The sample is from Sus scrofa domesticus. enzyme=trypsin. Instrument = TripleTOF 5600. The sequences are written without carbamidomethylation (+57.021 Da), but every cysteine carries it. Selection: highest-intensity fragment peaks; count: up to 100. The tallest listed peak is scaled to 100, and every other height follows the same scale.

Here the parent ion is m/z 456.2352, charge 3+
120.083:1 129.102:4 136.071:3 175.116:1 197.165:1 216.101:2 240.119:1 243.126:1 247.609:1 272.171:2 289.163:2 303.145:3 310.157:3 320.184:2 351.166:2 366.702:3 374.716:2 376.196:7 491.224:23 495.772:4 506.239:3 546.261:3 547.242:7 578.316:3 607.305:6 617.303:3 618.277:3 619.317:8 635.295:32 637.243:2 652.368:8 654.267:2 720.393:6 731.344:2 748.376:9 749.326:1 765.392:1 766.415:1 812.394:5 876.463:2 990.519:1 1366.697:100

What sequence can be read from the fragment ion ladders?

Precursor: m/z 456.2352; charge: 3+; neutral mass: 1365.684 Da.

The y series goes from the C-terminus, and its starting value is water plus a proton (19.018):
y1 175.116: +156.098 = R
y2 289.163: +114.047 = N
y3 376.196: +87.033 = S
y4 491.224: +115.028 = D
y5 619.317: +128.093 = K
From the last y ion to the intact peptide (MH+): 747.37 = unidentified residues

b series, reading in from the N-terminus, initial value a proton (1.007):
b 635.295: +634.288 = unidentified residues
b 748.376: +113.081 = L/I
b 876.463: +128.087 = K

That gives <gap 634.288>LKDSNR; these steps do not settle the rest. Mass does not tell L from I, so L stands for either.

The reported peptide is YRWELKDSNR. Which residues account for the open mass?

The gap of 634.288 is YRWE, calculated 634.286.
Total: 1365.679 Da calculated, 1365.684 Da from the precursor.

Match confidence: 99%
Peaks accounted for: 175.116 = y1 | 289.163 = y2 | 303.145 = b2-NH3 | 310.157 = y5^2+ | 366.702 = y6^2+ | 376.196 = y3 | 491.224 = y4 | 618.277 = b4-NH3 | 619.317 = y5 | 635.295 = b4 | 731.344 = b5-NH3 | 748.376 = b5 | 876.463 = b6